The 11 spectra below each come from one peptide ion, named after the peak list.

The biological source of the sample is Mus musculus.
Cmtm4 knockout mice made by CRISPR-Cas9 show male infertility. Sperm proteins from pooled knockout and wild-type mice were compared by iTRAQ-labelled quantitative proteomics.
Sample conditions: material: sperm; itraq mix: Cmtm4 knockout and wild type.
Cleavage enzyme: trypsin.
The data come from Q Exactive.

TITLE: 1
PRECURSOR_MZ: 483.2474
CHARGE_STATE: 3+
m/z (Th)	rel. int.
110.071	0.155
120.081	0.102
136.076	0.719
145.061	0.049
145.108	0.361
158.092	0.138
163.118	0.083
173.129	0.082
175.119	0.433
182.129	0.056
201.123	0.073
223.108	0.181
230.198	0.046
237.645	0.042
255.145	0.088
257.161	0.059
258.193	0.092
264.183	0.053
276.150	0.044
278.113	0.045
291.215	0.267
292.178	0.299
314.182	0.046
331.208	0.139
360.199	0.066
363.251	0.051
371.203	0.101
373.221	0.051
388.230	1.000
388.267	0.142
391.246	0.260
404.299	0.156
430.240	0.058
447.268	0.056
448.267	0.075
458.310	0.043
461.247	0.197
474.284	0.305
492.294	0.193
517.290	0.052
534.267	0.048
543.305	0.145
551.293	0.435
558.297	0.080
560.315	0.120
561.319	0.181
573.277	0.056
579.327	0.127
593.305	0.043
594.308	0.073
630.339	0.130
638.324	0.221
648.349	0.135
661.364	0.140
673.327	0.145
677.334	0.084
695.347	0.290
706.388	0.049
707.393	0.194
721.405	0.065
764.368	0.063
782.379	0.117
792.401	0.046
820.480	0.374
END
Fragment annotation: y1 175.119, y3 331.208, y4 388.230, y5 551.293, y5^2 276.150, y6 638.324, y7 695.347, y8 782.379, b1 292.178, b2 391.246, b3 492.294, b4 579.327, y1-17 158.092, y2-17 257.161, y3-17 314.182, y4-17 371.203, y5-17 534.267, y7-18 677.334, y8-18 764.368, b3-18 474.284, b4-18 561.319, b5-18 648.349, b7-18 792.401, a1 264.183, a2 363.251, SG internal 145.061, VT-28 internal 173.129, VT internal 201.123, YGG internal 278.113, immonium F 120.081, immonium Y 136.076, cleaved tag 145.108
Plausible peptides: {"(itraq4)-FVTSSSGSYGGVR": "secure"}
Formula: C60[13C]3H98N17[15N]O21
Explained intensity: 64%
Observed mass: 1446.720 Da

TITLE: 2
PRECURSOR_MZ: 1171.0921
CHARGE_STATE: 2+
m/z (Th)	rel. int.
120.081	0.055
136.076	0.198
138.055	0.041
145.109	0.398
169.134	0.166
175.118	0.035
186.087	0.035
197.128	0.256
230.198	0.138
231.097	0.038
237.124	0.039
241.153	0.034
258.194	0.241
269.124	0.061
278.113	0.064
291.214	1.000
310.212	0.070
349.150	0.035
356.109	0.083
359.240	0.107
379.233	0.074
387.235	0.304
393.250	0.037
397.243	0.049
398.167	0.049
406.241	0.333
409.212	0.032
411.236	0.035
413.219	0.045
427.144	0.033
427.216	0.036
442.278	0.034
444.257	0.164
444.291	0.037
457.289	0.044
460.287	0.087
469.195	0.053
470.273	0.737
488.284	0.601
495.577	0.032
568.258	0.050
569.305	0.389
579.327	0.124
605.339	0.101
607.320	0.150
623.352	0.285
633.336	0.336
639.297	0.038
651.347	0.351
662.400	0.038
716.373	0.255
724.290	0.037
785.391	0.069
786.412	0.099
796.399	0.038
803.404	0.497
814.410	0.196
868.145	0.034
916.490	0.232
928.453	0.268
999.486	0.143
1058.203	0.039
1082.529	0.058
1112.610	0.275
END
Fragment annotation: y1 291.214, y2 406.241, y3 569.305, y4 716.373, y5 803.404, y6 916.490, y8 1112.610, b1 258.194, b2 387.235, b3 488.284, b4 651.347, b5 814.410, b6 928.453, b7 999.486, y5-18 785.391, b3-18 470.273, b4-18 633.336, b5-18 796.399, b8-18 1082.529, a1 230.198, a2 359.240, a3 460.287, a4 623.352, a5 786.412, PV-28 internal 169.134, NA internal 186.087, PV internal 197.128, ET internal 231.097, YN internal 278.113, PVI internal 310.212, YNA internal 349.150, PVIS internal 397.243, TEPV internal 427.216, immonium F 120.081, immonium Y 136.076, cleaved tag 145.109
Plausible peptides: {"(itraq4)-LETYYNATEPVISFYDK(itraq4)": "secure"}
Formula: C104[13C]6H161N21[15N]2O33
Explained intensity: 84%
Observed mass: 2340.170 Da

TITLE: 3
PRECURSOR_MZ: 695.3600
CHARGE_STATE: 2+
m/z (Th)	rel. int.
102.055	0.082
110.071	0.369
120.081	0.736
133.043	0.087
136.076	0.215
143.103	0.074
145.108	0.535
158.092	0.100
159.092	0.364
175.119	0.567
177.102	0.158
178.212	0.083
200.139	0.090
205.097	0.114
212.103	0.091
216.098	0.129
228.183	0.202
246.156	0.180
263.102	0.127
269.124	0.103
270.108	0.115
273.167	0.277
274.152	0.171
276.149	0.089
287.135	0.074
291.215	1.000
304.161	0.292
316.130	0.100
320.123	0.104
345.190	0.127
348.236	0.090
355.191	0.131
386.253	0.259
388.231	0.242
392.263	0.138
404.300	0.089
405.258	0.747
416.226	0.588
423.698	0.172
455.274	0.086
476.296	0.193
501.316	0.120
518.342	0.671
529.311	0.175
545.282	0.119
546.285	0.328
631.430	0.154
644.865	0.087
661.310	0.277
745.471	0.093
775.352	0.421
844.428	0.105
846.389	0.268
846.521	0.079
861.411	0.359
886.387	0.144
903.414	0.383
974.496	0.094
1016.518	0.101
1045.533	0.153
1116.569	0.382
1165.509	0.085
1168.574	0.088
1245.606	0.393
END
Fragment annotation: y1 175.119, y2 304.161, y4 546.285, y6 861.411, y7 974.496, y8 1045.533, y9 1116.569, b1 274.152, b2 345.190, b3 416.226, b4 529.311, b6 844.428, y1-17 158.092, y2-17 287.135, a1 246.156, a3 388.231, a4 501.316, immonium E 102.055, immonium W 159.092, cleaved tag 145.108
Plausible peptides: {"(itraq4)-EAAIWELEER": "secure"}
Formula: C59[13C]3H96N15[15N]O20
Explained intensity: 35%
Observed mass: 1388.705 Da

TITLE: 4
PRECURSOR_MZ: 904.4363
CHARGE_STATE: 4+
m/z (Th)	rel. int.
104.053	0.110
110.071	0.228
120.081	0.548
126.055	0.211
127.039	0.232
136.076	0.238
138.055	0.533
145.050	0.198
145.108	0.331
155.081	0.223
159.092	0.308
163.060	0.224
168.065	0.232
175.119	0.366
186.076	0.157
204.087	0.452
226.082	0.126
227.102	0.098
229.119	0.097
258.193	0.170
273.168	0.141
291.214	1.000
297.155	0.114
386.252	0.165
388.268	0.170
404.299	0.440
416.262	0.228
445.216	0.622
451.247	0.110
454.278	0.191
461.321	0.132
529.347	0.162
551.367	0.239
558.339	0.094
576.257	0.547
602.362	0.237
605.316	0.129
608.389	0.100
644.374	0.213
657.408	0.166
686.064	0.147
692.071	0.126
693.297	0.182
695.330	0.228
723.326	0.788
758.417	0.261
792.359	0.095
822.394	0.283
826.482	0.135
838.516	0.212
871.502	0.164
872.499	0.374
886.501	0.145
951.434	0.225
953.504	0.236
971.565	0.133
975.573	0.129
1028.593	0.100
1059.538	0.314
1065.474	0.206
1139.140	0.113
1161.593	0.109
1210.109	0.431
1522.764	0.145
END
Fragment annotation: y1 175.119, y6 602.362, y15 1522.764, y18^2 953.504, y20^2 1059.538, y22^2 1161.593, y23^2 1210.109, b4 445.216, b5 576.257, b6 723.326, b7 822.394, b8 951.434, b9 1065.474, a6 695.330, IRPS internal 454.278, immonium M 104.053, immonium F 120.081, immonium Y 136.076, immonium W 159.092, cleaved tag 145.108
Plausible peptides: {"(itraq4)-GGADMFVENMPGFPDNIRPSSSGGYWVAAATIR": "probable"}
Formula: C157[13C]3H240N43[15N]O48S2
Explained intensity: 42%
Observed mass: 3613.716 Da

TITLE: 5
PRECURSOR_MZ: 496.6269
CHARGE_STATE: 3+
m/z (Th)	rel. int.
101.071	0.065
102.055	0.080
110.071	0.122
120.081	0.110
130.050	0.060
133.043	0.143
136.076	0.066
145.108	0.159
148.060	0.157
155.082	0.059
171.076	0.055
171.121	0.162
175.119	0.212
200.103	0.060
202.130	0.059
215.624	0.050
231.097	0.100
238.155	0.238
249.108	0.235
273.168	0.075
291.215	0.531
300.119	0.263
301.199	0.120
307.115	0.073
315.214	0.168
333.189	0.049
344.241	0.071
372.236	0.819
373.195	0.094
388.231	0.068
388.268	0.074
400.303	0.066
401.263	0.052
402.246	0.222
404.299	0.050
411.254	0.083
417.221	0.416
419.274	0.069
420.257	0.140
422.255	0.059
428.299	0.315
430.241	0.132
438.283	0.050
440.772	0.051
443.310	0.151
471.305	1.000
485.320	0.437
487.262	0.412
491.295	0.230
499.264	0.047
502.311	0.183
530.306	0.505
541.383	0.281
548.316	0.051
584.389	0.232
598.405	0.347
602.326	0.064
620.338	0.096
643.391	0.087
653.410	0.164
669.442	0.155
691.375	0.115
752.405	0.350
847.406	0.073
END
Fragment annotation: y1 291.215, y2 420.257, y3 491.295, y4 620.338, y5 691.375, b1 273.168, b2 372.236, b3 485.320, b4 598.405, b5 669.442, y2-18 402.246, y4-18 602.326, a2 344.241, immonium Q 101.071, immonium E 102.055, cleaved tag 145.108
Plausible peptides: {"(itraq4)-QVLLAQAEAEK(itraq4)": "secure"}
Formula: C60[13C]6H114N16[15N]2O20
Explained intensity: 32%
Observed mass: 1486.859 Da

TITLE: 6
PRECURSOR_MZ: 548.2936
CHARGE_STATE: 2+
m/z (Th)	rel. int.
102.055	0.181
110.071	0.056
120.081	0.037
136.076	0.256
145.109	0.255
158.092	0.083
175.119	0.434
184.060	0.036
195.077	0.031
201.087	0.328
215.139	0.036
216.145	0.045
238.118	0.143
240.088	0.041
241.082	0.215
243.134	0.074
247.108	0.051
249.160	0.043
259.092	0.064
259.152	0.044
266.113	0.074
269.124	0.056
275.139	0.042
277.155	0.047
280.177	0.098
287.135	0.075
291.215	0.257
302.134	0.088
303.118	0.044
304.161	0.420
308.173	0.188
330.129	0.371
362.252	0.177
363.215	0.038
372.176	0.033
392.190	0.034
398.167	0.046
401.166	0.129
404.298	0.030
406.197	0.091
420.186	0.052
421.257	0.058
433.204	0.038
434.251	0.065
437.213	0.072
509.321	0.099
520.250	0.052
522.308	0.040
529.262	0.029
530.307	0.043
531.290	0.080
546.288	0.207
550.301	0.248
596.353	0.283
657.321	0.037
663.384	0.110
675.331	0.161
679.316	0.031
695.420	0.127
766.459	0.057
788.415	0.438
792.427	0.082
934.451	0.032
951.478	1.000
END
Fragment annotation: y1 175.119, y2 304.161, y3 433.204, y4 546.288, y5 675.331, y6 788.415, b1 308.173, b2 421.257, b3 550.301, b4 663.384, b5 792.427, y1-17 158.092, y2-17 287.135, y4-17 529.262, y5-18 657.321, a1 280.177, a3 522.308, ELE internal 372.176, immonium E 102.055, immonium Y 136.076, cleaved tag 145.109
Plausible peptides: {"(itraq4)-YLELEER": "secure"}
Formula: C46[13C]3H78N11[15N]O16
Explained intensity: 42%
Observed mass: 1094.573 Da

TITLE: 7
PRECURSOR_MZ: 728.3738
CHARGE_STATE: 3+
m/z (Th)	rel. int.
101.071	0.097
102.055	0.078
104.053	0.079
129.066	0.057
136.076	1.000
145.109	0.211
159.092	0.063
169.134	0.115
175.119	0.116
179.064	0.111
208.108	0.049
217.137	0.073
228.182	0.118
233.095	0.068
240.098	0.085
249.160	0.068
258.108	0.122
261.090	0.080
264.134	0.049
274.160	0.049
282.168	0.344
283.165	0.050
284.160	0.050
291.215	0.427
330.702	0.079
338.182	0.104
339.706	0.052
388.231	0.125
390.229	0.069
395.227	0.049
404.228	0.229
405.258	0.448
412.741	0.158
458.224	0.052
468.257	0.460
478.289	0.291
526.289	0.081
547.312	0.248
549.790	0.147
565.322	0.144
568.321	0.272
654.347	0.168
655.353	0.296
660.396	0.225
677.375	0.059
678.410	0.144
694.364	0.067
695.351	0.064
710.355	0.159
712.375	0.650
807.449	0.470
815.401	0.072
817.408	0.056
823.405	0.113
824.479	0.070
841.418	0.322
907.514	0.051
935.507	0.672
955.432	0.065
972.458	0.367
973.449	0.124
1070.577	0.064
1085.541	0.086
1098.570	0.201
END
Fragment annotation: y1 291.215, y2 405.258, y3 568.321, y4 655.353, y5 712.375, y6 841.418, y7 972.458, y8 1085.541, b1 282.168, b3 478.289, b4 565.322, b4^2 283.165, b5 678.410, b5^2 339.706, b6 807.449, b6^2 404.228, b7 935.507, b7^2 468.257, b8 1098.570, b8^2 549.790, y2-17 388.231, y5-18 694.364, y5-17 695.351, y6-18 823.405, y7-17 955.432, b4-18 547.312, b4-18^2 274.160, b5-18 660.396, b5-18^2 330.702, b6-18^2 395.227, a7 907.514, a8 1070.577, ME-28 internal 233.095, EQ-18 internal 240.098, EQ internal 258.108, ME internal 261.090, PVS internal 284.160, SLEQ internal 458.224, PVSLE internal 526.289, PVSLEQ internal 654.347, immonium Q 101.071, immonium E 102.055, immonium M 104.053, immonium Y 136.076, cleaved tag 145.109
Plausible peptides: {"(itraq4)-HPVSLEQYLMEGSYNK(itraq4)": "secure"}
Formula: C92[13C]6H151N23[15N]2O29S
Explained intensity: 85%
Observed mass: 2182.100 Da

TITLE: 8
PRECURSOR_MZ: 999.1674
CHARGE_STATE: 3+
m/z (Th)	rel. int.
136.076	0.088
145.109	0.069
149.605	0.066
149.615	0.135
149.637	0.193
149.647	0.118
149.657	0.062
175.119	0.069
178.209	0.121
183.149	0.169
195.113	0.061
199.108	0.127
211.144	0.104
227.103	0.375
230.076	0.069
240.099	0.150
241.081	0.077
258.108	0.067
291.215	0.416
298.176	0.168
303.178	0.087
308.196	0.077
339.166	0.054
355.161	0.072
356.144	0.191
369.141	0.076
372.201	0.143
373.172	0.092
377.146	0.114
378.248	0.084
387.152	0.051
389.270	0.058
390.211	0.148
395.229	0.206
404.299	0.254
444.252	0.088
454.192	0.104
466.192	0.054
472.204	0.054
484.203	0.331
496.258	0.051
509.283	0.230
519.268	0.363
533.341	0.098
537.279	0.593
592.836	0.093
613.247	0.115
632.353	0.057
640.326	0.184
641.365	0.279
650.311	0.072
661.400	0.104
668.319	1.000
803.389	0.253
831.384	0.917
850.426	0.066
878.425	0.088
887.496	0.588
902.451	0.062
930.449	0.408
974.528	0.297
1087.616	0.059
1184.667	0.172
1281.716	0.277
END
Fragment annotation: y1 291.215, y2 404.299, y3 533.341, y4 661.400, y6 887.496, y6^2 444.252, y7 974.528, y8 1087.616, y9 1184.667, y9^2 592.836, y10 1281.716, y10^2 641.365, b2 303.178, b3 390.211, b4 537.279, b5 668.319, b6 831.384, b7 930.449, y10-18^2 632.353, b3-18 372.201, b4-18 519.268, b5-18 650.311, a4 509.283, a5 640.326, a6 803.389, a7 902.451, PL-28 internal 183.149, PP internal 195.113, TP internal 199.108, PL internal 211.144, PE internal 227.103, EQ-18 internal 240.099, EQ internal 258.108, PLS internal 298.176, PPL internal 308.196, PEQ internal 355.161, PEE internal 356.144, EEQ-18 internal 369.141, EEQ internal 387.152, PPLS internal 395.229, PEEQ internal 484.203, PEEQE internal 613.247, immonium Y 136.076, cleaved tag 145.109
Plausible peptides: {"(itraq4)-GTSFMYVPEEQEATPPLSPEQEIK(itraq4)": "secure"}
Formula: C128[13C]6H207N29[15N]2O44S
Explained intensity: 85%
Observed mass: 2994.480 Da

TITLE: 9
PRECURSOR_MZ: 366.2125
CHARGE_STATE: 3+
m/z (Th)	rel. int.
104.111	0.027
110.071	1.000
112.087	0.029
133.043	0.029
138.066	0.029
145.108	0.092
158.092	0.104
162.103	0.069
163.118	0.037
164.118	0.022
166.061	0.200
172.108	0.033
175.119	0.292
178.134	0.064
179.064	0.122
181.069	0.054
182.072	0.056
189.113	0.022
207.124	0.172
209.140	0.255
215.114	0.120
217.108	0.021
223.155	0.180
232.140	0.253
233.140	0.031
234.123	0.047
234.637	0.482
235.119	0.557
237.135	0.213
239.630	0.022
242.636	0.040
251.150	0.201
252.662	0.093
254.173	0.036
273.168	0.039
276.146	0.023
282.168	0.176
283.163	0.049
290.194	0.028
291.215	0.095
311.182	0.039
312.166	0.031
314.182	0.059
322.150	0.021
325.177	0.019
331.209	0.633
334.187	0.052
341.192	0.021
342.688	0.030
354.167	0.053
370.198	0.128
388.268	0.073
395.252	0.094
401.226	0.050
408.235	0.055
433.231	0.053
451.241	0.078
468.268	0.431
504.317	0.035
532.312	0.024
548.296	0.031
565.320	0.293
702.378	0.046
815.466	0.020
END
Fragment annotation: y1 175.119, y2 232.140, y3 331.209, y4 468.268, y4^2 234.637, y5 565.320, y5^2 283.163, y5^3 189.113, y6 702.378, y7 815.466, y7^2 408.235, b1 282.168, b2 395.252, b3 532.312, y1-17 158.092, y2-17 215.114, y3-17 314.182, y4-17 451.241, y5-17 548.296, a1 254.173, a3 504.317, HP-28 internal 207.124, HV-28 internal 209.140, LH-28 internal 223.155, HP internal 235.119, HV internal 237.135, LH internal 251.150, PHV internal 334.187, immonium H 110.071, immonium R-17 112.087, cleaved tag 145.108
Plausible peptides: {"(itraq4)-HLHPHVGR": "secure"}
Formula: C46[13C]3H77N18[15N]O10
Explained intensity: 78%
Observed mass: 1095.616 Da

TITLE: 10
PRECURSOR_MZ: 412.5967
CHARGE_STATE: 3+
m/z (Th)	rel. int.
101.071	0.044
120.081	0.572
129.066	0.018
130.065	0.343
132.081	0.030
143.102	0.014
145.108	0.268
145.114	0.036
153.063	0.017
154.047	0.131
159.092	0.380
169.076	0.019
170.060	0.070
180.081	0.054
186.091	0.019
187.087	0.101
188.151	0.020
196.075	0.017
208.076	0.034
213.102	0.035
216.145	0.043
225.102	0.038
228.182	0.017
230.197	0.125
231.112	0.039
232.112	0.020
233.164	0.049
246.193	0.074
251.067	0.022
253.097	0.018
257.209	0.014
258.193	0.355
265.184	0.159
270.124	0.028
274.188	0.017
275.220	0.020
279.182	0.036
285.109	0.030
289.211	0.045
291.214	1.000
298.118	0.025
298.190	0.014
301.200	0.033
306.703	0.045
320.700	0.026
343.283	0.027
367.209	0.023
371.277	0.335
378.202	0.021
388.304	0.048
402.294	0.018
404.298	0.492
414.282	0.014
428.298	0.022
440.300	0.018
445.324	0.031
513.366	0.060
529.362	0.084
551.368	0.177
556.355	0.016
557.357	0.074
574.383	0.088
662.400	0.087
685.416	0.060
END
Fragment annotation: y1 291.214, y2 404.298, y3 551.368, b1 258.193, b2 371.277, b3 557.357, b4 685.416, y1-17 274.188, y4-17 662.400, a1 230.197, a2 343.283, a3 529.362, immonium Q 101.071, immonium F 120.081, immonium W 159.092, cleaved tag 145.108
Plausible peptides: {"(itraq4)-IIWQFIK(itraq4)": "secure"}
Formula: C57[13C]6H98N12[15N]2O11
Explained intensity: 66%
Observed mass: 1234.768 Da

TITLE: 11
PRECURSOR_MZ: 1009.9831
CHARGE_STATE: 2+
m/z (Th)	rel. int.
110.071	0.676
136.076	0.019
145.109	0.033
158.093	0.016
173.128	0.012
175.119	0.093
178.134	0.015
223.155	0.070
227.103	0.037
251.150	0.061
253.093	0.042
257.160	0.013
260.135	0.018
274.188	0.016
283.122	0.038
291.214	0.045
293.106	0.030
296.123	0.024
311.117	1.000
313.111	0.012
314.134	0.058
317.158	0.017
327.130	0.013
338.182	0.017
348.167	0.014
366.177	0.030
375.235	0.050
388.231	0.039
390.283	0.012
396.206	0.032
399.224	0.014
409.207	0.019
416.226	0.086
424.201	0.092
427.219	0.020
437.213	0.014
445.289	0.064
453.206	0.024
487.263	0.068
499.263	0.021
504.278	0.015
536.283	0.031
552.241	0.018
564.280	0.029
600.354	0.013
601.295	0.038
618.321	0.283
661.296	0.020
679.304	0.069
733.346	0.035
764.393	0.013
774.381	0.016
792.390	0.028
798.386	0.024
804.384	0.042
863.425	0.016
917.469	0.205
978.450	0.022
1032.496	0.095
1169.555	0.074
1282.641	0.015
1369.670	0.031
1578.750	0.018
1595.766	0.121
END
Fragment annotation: y1 175.119, y2 274.188, y3 375.235, y4 504.278, y5 618.321, y6 733.346, y7 804.384, y8 917.469, y9 1032.496, y10 1169.555, y11 1282.641, y12 1369.670, y14 1595.766, y14^2 798.386, b2 311.117, b3 424.201, y1-17 158.093, y2-17 257.160, y5-17 601.295, y14-17 1578.750, b2-18 293.106, a2 283.122, a3 396.206, HL-28 internal 223.155, PE internal 227.103, HL internal 251.150, HD internal 253.093, PES-18 internal 296.123, PES internal 314.134, SLH internal 338.182, LHD internal 366.177, LPES internal 427.219, HDLA internal 437.213, SLHD internal 453.206, PESLH internal 564.280, PESLHD internal 679.304, immonium H 110.071
Plausible peptides: {"(ac)-MHLPESLHDLADNETVR": "secure"}
Formula: C85H135N25O30S
Explained intensity: 84%
Observed mass: 2017.952 Da